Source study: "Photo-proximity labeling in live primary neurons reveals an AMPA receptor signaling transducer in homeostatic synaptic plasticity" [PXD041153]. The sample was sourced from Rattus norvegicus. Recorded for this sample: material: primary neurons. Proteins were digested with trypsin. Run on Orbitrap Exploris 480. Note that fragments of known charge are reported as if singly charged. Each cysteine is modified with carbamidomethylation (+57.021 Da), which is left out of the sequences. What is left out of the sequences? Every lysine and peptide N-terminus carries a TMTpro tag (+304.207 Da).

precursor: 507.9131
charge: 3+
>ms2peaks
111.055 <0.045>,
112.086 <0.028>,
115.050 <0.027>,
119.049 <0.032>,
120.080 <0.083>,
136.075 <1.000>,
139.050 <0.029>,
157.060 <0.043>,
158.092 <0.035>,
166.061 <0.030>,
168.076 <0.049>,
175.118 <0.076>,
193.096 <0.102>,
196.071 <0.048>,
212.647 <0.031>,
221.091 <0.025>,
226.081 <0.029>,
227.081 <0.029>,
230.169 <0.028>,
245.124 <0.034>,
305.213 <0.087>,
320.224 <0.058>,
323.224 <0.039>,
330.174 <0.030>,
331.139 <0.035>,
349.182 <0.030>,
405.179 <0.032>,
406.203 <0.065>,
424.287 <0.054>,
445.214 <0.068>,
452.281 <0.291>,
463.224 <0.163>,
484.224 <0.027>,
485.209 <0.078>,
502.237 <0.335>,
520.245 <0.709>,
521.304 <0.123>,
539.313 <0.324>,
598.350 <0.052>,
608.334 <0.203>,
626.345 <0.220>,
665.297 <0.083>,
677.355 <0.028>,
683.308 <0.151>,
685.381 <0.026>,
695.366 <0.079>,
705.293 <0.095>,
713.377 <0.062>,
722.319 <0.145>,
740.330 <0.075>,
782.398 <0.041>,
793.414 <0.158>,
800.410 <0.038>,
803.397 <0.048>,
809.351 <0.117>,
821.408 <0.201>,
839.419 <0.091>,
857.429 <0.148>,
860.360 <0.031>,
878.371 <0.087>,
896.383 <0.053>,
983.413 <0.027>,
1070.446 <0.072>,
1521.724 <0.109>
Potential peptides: no peptide assigned